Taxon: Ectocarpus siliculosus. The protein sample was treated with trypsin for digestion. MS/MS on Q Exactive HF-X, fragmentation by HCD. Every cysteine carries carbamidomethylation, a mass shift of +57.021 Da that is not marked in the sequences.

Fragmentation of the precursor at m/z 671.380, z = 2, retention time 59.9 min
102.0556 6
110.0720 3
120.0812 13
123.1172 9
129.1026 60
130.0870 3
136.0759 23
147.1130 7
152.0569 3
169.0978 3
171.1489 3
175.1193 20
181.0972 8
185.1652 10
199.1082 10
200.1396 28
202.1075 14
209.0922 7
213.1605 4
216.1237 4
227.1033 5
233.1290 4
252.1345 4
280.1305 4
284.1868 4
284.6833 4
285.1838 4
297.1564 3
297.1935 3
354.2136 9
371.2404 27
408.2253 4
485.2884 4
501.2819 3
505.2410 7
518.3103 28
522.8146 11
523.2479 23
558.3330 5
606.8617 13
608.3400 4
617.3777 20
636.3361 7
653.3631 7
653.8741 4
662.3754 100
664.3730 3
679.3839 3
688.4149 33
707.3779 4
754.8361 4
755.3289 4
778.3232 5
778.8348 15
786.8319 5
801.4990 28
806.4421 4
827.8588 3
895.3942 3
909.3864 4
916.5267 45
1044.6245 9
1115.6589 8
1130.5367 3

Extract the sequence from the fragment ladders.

From precursor m/z 671.380 and charge 2+, the neutral mass comes to 1340.745 Da.

y series read C-terminus first; origin at water plus a proton (19.018):
y1 175.1193: +156.1015 = R
y3 371.2404: +196.1211 = perhaps P + V (order unknown)
y4 518.3103: +147.0699 = F
y5 617.3777: +99.0674 = V
y6 688.4149: +71.0372 = A
y7 801.4990: +113.0841 = L/I
y8 916.5267: +115.0277 = D
y9 1044.6245: +128.0978 = K
y10 1115.6589: +71.0344 = A
Beyond the last y ion, up to the whole peptide (MH+): 226.09 = perhaps E + P (order unknown)

That gives {226.09}AKDLAVF{196.1211}R; these steps do not settle the rest. Any L could be I.

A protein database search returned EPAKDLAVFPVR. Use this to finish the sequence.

226.09 = EP (calculated 226.095)
196.1211 = PV (calculated 196.121)
Peptide mass: 1340.745 Da (calculated).

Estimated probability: 99%
Fragment annotation: 662.3754 (p-H2O++); 916.5267 (y8); 688.4149 (y6); 200.1396 (AK internal); 518.3103 (y4); 801.4990 (y7); 371.2404 (y3); 523.2479 (b5-H2O); 175.1193 (y1); 617.3777 (y5); 120.0812 (Imm-F); 606.8617 (y11++); 522.8146 (y9++); 199.1082 (a2); 354.2136 (y3-NH3); 1044.6245 (y9); 1115.6589 (y10); 209.0922 (b2-H2O); 636.3361 (b6-H2O); 102.0556 (a1); 558.3330 (y10++); 227.1033 (b2); 707.3779 (b7-H2O); 408.2253 (b4-H2O); 806.4421 (b8-H2O); 280.1305 (b3-H2O); 297.1935 (PAK internal); 501.2819 (y4-NH3); 169.0978 (PA internal)